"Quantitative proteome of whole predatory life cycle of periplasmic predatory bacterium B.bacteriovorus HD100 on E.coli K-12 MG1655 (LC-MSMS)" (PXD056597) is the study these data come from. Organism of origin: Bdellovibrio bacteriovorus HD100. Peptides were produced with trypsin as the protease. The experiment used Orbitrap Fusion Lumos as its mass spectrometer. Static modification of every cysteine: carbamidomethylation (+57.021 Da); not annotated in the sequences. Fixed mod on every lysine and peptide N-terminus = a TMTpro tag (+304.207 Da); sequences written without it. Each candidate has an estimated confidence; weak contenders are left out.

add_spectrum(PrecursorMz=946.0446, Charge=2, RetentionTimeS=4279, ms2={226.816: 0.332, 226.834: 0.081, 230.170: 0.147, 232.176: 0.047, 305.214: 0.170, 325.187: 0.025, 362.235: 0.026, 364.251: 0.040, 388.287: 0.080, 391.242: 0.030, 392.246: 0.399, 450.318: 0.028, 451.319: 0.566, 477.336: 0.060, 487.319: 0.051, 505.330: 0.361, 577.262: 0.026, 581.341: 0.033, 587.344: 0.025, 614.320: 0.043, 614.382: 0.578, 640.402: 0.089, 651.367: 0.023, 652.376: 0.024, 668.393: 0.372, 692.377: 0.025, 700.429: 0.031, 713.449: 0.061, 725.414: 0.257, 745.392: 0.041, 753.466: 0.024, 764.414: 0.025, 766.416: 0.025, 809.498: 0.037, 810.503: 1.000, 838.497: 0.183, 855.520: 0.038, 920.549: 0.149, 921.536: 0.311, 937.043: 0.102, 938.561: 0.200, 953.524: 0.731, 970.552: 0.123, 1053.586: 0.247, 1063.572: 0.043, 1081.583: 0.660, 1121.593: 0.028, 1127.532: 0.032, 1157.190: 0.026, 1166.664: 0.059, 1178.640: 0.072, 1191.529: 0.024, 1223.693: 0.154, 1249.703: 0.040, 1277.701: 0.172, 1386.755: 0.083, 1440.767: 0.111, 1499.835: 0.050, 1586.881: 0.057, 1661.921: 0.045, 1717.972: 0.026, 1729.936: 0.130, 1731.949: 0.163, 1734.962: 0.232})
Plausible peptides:
- SLYGLDQPVYK, probability 0.99
Molecular formula: C76[13C]14H141N15[15N]4O24 | Theoretical neutral mass: 1890.0748 Da | Matched intensity: 76% | Bond coverage: 10 of 10 | Organism: Bdellovibrio bacteriovorus | Observed mass: 1890.075 Da | Residues whose order the peaks leave open: none
Assigned peaks: y1 at 451.32, y2 at 614.38, y3 at 713.45, y4 at 810.50, y5 at 938.56, y6 at 1053.59, y7 at 1166.66, y8 at 1223.69, y9 at 1386.76, y10 at 1499.84, b1 at 392.25, b2 at 505.33, b3 at 668.39, b4 at 725.41, b5 at 838.50, b6 at 953.52, b7 at 1081.58, b8 at 1178.64, b9 at 1277.70, b10 at 1440.77, y5-NH3 at 921.54, b2-H2O at 487.32, b7-H2O at 1063.57, a1 at 364.25, a2 at 477.34, a3 at 640.40, a9 at 1249.70, parent-H2O 2+ at 937.04, internal QPV at 325.19, whole tag at 305.21